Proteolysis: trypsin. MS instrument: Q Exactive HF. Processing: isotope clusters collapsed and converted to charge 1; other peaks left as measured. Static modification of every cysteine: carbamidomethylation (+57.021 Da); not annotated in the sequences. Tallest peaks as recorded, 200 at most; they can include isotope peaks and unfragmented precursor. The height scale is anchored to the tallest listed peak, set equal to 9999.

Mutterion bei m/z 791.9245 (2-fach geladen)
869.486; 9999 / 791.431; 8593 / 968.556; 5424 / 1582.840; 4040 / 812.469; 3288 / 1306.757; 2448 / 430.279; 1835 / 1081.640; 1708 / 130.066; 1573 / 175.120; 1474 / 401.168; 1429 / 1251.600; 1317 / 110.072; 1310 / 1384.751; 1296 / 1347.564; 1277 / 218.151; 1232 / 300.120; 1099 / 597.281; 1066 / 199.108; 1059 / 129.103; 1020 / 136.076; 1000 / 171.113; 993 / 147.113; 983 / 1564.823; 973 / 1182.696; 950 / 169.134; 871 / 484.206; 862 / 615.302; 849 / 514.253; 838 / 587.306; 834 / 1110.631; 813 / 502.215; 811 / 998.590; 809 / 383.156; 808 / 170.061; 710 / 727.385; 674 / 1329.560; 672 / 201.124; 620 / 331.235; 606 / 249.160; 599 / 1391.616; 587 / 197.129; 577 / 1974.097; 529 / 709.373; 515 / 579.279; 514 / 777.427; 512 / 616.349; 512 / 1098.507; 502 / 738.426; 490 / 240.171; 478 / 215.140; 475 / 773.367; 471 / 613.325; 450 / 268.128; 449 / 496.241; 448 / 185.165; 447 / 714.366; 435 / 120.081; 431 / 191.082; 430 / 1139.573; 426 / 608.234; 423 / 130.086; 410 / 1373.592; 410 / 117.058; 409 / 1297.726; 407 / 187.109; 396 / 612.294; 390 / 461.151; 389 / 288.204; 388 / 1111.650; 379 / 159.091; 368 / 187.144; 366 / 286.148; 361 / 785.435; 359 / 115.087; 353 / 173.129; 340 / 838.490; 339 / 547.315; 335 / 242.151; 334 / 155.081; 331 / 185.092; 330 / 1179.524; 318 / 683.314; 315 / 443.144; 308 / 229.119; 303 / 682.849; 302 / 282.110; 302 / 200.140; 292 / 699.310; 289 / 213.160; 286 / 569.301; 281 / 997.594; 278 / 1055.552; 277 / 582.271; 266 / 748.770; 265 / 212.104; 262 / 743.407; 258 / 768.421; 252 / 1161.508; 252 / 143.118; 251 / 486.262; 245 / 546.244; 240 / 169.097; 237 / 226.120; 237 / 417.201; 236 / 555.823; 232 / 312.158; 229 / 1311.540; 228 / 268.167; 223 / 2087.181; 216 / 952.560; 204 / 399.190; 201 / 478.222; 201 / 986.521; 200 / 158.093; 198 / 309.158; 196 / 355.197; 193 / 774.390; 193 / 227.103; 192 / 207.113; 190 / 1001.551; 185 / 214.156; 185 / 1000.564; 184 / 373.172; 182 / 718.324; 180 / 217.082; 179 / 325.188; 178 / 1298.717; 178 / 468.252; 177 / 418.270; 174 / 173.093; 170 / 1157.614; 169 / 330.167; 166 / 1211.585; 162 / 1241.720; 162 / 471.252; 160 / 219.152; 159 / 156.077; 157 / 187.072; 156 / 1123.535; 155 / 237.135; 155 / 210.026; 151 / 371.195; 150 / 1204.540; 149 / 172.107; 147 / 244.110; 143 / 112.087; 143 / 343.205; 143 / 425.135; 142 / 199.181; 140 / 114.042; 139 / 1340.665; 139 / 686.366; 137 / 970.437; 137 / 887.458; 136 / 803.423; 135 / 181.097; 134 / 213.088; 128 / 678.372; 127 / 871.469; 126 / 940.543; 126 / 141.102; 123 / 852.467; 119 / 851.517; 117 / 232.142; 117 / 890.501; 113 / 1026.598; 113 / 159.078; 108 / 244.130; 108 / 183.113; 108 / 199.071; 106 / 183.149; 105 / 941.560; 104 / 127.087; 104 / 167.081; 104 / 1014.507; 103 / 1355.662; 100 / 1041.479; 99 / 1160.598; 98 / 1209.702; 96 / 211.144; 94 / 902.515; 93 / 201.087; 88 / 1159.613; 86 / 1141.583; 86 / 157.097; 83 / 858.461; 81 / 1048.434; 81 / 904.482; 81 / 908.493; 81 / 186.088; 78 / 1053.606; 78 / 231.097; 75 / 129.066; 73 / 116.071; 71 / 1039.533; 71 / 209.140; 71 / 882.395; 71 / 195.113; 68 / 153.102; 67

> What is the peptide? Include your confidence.
TPSDTLVGPVADAAIR (confidence 0.99)

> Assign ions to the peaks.
869.486 → y9
968.556 → y10
1582.840 → p
812.469 → y8
430.279 → y4
1081.640 → y11
175.120 → y1
401.168 → b4
1384.751 → y14
300.120 → PSD internal
199.108 → b2
129.103 → VG-CO internal
171.113 → a2
1182.696 → y12
169.134 → PV-CO internal
484.206 → b5-H2O
615.302 → b6
514.253 → PSDTL internal
587.306 → a6
502.215 → b5
383.156 → b4-H2O
197.129 → PV internal
616.349 → y6
215.140 → TL internal
613.325 → PSDTLV internal
268.128 → b3-H2O
185.165 → LV-CO internal
714.366 → b7
1297.726 → y13
288.204 → y2
187.144 → TL-CO internal
155.081 → GP internal
185.092 → PS internal
282.110 → PSD-H2O internal
213.160 → LV internal
417.201 → SDTL internal
312.158 → DTL-H2O internal
268.167 → PVA internal
158.093 → y1-NH3
373.172 → a4
217.082 → DT internal
325.188 → GPVA internal
330.167 → DTL internal
187.072 → AD internal
371.195 → DAAI internal
112.087 → immonium R-NH3
181.097 → b2-H2O
852.467 → y9-NH3
159.078 → AD-CO internal
199.071 → DT-H2O internal
127.087 → GP-CO internal
167.081 → PS-H2O internal
157.097 → VG internal

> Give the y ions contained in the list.
y1, y2, y4, y6, y8, y9, y10, y11, y12, y13 and y14.

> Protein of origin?
Glucitol operon repressor (srlR3, A0ABY3ZB19), residues 165 to 180.

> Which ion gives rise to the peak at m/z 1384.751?
The peak at m/z 1384.751 is the ion y14, which here means the last 14 residues (SDTLVGPVADAAIR), charge 1+.

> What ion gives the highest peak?
At m/z 869.486 the ion is y9, which denotes the last 9 residues (GPVADAAIR), charge 1+.